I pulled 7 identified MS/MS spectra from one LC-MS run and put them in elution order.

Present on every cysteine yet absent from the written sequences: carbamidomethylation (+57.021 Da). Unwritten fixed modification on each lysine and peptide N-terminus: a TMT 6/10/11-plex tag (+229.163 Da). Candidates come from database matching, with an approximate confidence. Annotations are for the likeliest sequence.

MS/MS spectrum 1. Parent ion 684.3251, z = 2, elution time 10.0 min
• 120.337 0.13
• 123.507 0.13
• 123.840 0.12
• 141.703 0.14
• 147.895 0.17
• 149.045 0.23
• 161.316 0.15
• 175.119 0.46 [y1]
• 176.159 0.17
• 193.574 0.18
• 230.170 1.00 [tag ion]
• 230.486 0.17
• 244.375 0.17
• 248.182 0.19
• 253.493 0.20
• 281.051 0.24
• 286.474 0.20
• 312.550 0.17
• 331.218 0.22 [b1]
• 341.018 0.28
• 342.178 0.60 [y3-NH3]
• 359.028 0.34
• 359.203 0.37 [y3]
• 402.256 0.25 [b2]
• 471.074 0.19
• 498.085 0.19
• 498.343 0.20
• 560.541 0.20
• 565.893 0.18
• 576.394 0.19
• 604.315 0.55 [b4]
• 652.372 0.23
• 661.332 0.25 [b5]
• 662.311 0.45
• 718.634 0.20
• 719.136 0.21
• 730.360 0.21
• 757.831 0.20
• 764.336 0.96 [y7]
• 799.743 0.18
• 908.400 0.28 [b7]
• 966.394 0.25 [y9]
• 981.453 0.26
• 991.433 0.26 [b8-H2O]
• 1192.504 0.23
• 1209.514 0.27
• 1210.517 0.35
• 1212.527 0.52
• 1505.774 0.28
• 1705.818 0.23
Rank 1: TASDGCSTPSR
Confidence: 99%
Not ruled out: nothing close
PTMs: only the fixed ones
Mass error: +0.5 ppm
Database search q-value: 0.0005
Source protein: TP53-binding protein 1 (Tp53bp1, F1M842)
Taxon: Rattus norvegicus
Order not fixed by the main ion series: S3-D4, C6-S7, P9-S10

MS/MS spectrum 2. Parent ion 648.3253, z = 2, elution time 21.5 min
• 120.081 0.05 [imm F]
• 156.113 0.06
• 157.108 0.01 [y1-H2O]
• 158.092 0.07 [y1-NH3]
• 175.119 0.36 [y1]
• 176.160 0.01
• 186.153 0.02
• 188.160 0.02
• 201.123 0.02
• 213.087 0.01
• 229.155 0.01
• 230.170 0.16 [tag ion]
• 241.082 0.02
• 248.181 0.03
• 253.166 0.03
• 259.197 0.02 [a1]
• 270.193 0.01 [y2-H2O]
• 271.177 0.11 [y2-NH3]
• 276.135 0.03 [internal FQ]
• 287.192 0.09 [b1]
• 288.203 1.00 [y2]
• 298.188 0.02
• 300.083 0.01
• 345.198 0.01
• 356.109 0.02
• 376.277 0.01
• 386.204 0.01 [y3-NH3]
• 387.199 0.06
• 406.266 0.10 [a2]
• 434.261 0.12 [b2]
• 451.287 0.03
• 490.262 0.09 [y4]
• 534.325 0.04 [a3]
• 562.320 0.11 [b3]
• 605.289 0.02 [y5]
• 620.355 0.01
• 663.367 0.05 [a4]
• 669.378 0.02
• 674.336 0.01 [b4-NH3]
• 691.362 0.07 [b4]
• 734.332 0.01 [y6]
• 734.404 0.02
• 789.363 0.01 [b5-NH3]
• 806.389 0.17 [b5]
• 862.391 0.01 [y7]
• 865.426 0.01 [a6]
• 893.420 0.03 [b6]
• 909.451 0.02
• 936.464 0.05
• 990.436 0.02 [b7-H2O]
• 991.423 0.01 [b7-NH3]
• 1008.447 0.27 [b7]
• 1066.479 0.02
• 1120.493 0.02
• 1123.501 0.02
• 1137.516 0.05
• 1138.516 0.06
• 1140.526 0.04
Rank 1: GFQEDSDIR
Confidence: 99%
Not ruled out: nothing close
PTMs: only the fixed ones
Mass error: +0.3 ppm
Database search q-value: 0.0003
Source protein: Endoplasmic reticulum transmembrane helix translocase (Atp13a1, A6KAB6)
Taxon: Rattus norvegicus
Order not fixed by the main ion series: none

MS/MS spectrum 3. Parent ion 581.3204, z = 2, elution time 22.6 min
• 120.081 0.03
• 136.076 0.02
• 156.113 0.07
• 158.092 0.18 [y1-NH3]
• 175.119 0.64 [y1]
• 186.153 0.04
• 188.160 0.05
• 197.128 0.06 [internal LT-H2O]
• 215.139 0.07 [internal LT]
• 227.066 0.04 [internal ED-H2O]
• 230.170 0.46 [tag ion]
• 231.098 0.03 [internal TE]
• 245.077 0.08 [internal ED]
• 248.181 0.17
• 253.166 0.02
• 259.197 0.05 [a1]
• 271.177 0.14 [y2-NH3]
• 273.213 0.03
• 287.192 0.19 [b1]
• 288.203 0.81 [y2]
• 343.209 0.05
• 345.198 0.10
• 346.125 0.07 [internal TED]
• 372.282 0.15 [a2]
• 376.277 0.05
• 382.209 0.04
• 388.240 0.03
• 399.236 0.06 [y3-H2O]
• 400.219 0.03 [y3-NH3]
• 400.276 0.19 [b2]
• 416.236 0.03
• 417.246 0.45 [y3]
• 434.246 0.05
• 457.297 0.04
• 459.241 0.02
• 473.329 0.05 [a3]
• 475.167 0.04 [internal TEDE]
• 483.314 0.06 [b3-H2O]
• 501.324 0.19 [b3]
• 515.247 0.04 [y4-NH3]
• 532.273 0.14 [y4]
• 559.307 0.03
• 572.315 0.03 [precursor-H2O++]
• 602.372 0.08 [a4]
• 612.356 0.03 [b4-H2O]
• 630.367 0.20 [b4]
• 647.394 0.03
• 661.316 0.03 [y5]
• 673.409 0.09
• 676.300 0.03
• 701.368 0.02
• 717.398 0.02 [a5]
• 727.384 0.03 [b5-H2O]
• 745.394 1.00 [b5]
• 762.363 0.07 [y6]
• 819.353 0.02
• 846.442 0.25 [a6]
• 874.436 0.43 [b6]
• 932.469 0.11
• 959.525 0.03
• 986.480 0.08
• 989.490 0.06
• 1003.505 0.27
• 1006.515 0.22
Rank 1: GLTEDEIR
Confidence: 99%
Not ruled out: nothing close
PTMs: only the fixed ones
Mass error: +1.9 ppm
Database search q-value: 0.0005
Source protein: Atypical kinase COQ8B, mitochondrial (Coq8b, Q6AY19)
Taxon: Rattus norvegicus
Order not fixed by the main ion series: none

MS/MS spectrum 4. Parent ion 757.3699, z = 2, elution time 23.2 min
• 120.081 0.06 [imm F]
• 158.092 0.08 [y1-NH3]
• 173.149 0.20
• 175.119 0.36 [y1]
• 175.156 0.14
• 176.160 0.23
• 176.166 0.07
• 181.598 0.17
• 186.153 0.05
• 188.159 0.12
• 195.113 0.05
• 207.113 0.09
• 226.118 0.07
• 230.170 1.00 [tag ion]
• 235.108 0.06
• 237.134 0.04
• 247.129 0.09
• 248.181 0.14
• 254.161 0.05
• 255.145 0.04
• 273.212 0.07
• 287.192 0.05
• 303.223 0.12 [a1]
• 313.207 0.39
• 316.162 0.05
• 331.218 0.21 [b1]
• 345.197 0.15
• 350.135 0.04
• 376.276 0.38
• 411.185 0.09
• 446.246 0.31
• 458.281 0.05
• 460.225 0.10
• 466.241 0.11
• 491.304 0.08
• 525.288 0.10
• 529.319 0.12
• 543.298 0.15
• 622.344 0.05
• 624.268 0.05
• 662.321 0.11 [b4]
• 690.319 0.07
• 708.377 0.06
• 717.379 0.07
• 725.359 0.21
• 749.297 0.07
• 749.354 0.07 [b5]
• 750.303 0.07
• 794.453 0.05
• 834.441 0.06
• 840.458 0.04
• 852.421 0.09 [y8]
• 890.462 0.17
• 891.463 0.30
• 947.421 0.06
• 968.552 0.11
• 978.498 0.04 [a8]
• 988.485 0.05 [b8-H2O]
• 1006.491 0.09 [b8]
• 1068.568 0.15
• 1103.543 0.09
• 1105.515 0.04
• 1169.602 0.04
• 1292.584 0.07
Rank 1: TSEDSVGTFADR
Confidence: 90%
Not ruled out: nothing close
PTMs: only the fixed ones
Mass error: -0.4 ppm
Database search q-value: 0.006
Source protein: Protein Shroom2 (Shroom2, Q7TP36)
Taxon: Rattus norvegicus
Order not fixed by the main ion series: S2-D4, V6-T8, F9-D11

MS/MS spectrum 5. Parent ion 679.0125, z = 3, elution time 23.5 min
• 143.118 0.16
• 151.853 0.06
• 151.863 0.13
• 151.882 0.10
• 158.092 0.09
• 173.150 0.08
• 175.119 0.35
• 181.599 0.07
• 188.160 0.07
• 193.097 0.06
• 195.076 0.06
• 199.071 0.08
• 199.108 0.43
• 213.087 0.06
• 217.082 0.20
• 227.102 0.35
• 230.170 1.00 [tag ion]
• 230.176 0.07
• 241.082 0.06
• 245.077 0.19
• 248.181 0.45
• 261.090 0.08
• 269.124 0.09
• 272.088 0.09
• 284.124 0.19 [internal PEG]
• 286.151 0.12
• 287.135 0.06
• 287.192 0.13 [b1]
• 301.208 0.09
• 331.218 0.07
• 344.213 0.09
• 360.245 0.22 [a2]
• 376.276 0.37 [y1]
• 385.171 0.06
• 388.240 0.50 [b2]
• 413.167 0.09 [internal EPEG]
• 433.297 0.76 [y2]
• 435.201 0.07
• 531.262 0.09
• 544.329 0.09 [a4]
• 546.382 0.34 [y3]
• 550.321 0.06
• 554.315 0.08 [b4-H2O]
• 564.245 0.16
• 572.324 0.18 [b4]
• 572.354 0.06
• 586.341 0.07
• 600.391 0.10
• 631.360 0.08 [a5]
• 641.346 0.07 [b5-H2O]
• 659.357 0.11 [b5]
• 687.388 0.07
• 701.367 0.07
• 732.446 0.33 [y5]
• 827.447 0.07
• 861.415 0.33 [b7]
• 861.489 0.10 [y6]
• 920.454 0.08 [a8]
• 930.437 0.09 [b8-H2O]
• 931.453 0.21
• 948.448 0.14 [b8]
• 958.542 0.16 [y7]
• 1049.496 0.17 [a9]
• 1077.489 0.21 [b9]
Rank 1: GTPSSSDSEPEGELGK
Confidence: 99%
Not ruled out: nothing close
PTMs: only the fixed ones
Mass error: -0.1 ppm
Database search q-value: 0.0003
Order not fixed by the main ion series: P3-S4, S6-D7, G12-E13

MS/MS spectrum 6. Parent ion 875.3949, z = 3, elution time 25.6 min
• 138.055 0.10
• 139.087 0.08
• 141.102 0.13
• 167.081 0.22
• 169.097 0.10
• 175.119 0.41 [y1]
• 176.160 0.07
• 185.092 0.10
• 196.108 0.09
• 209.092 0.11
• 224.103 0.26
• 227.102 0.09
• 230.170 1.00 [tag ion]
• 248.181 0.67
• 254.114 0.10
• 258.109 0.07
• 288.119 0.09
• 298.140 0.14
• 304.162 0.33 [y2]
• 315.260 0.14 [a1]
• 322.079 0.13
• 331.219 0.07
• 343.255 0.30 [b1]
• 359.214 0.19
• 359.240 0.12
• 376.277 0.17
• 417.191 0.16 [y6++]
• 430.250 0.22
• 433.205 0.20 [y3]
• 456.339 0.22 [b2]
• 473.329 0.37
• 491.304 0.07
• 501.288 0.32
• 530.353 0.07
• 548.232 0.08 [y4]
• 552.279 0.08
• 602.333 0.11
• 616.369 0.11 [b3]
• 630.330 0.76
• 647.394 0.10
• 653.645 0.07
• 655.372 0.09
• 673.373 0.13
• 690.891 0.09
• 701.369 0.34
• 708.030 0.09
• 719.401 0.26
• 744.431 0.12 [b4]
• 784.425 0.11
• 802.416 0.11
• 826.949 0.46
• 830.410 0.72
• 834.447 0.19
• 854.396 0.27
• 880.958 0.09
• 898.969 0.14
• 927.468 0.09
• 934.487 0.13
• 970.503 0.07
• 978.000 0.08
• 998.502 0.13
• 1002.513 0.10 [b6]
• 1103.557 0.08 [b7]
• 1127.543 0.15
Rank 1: LLCQEETPEAM[Oxidation]EDERDEER
Confidence: 99%
Not ruled out: nothing close
PTMs: oxidation on M11
Mass error: +1.8 ppm
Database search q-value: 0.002
Source protein: U6 small nuclear RNA (adenine-(43)-N(6))-methyltransferase (Mettl16, D3Z9M1)
Taxon: Rattus norvegicus
Order not fixed by the main ion series: P8-D13, E14-R15

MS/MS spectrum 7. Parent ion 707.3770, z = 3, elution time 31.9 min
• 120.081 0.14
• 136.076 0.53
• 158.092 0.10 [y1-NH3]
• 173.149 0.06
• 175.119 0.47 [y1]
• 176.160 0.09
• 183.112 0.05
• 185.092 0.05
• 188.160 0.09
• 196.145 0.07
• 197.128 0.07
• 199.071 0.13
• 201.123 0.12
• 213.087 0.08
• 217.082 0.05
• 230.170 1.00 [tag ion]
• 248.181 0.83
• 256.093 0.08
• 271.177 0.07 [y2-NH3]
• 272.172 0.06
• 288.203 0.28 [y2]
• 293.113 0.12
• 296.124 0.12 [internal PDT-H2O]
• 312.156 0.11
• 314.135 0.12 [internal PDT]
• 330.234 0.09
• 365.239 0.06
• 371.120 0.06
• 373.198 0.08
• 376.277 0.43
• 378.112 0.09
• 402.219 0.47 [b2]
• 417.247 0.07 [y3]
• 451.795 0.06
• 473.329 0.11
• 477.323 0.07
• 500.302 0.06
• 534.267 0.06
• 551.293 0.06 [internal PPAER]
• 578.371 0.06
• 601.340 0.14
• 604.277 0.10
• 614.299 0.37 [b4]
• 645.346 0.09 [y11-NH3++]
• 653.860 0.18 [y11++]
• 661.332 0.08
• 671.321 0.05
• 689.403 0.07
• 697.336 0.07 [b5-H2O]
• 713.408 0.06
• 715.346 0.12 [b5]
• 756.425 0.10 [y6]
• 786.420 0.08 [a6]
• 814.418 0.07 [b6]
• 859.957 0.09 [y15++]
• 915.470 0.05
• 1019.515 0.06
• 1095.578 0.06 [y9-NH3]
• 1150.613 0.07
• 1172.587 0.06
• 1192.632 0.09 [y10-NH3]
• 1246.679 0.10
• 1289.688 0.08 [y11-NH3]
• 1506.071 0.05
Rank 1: GDPDTVPPAERPLEELR
Confidence: 99%
Not ruled out: nothing close
PTMs: only the fixed ones
Mass error: -1.0 ppm
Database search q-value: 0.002
Source protein: Reticulon-2 (Rtn2, Q6WN19)
Taxon: Rattus norvegicus
Order not fixed by the main ion series: G1-D2, P3-D4, P7-R11, P12-E14

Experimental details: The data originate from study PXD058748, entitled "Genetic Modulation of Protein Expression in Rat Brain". Origin (species): Rattus norvegicus. Experimental condition: material: whole brain. Digestion of the proteins employed trypsin. The instrument in this experiment was Orbitrap Fusion; ions were fragmented by HCD.